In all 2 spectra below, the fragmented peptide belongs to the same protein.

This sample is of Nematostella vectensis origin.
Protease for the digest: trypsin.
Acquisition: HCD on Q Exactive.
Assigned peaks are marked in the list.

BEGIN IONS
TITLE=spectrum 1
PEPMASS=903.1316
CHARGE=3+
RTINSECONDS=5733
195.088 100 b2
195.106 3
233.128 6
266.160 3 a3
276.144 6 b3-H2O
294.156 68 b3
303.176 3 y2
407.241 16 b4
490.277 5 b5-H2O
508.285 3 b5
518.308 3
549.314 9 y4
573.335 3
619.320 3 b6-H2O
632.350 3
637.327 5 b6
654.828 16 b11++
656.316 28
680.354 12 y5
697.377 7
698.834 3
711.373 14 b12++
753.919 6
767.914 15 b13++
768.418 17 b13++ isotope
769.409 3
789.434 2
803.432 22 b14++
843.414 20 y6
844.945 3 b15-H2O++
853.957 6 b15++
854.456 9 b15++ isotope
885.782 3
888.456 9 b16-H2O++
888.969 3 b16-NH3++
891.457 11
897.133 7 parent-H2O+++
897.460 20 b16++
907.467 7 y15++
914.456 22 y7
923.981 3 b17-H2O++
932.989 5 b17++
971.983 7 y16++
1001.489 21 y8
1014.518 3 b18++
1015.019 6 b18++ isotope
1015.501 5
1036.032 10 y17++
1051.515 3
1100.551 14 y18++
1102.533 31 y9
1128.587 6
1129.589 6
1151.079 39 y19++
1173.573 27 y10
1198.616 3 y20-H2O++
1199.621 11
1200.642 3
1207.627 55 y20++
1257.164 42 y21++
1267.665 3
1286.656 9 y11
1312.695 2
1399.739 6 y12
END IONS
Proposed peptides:
  GHVLTEKEREELLATSAYMFVQR, probability 0.99

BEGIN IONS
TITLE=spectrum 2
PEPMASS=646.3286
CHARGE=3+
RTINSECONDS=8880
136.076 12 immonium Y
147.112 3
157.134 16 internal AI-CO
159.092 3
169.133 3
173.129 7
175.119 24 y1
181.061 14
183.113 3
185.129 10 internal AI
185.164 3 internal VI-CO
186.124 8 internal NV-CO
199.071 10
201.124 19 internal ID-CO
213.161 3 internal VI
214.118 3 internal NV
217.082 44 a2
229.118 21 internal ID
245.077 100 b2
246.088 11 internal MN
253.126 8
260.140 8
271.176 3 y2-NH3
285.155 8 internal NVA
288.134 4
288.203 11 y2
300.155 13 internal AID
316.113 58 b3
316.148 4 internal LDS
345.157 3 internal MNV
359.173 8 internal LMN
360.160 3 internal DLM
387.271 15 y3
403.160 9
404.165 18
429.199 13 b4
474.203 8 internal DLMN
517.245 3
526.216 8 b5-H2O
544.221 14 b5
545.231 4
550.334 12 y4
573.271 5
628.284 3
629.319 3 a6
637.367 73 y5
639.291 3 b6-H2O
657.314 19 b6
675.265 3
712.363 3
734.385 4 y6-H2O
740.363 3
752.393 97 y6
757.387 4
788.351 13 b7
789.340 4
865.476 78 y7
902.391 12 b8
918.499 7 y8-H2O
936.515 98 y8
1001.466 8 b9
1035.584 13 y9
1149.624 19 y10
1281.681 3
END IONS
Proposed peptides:
  DEAIDLMNVALDSYVIR, probability 0.99

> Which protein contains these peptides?
Propionyl-CoA carboxylase alpha chain, mitochondrial (NEMVEDRAFT_v1g171935, A7SLP5).

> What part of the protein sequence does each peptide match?
DEAIDLMNVALDSYVIR (436-452), GHVLTEKEREELLATSAYMFVQR (490-512).

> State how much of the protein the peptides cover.
Residue count: 40 covered of 710 total (6%).